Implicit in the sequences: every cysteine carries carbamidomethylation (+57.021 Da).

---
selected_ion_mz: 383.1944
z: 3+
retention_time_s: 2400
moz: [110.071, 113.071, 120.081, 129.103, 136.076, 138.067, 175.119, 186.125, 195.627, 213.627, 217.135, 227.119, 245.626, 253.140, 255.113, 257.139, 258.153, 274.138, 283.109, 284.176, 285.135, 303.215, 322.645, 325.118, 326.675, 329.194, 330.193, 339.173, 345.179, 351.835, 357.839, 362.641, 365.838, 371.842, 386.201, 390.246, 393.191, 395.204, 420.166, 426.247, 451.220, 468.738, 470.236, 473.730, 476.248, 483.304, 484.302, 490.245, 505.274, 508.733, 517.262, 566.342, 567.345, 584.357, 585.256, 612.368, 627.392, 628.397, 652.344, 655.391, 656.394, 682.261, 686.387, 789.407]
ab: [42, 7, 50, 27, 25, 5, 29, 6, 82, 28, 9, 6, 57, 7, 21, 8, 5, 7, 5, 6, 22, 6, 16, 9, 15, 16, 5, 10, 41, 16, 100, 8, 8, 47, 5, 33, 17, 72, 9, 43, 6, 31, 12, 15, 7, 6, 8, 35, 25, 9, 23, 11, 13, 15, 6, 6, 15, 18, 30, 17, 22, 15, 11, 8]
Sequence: NPFHFN[Deamidated]SKR, probability 99%
PTMs: deamidation on N6; Chemical formula: C52H74N16O14; Precursor error: +3.8 ppm; Cleavages seen: 8 of 8
Fragment annotation: 175.119 (y1) | 303.215 (y2) | 390.246 (y3) | 195.627 (y3^2+) | 505.274 (y4) | 253.140 (y4^2+) | 652.344 (y5) | 326.675 (y5^2+) | 789.407 (y6) | 395.204 (y6^2+) | 468.738 (y7^2+) | 517.262 (y8^2+) | 345.179 (y8^3+) | 386.201 (y6-18^2+) | 110.071 (imm(H)) | 120.081 (imm(F))

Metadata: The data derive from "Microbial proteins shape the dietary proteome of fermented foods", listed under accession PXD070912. Conditions of this sample: material: tempeh; extract: SDS lysate, S-Trap tryptic peptides. Protein cleavage by trypsin. How were the spectra acquired? On Orbitrap Exploris 480, using HCD.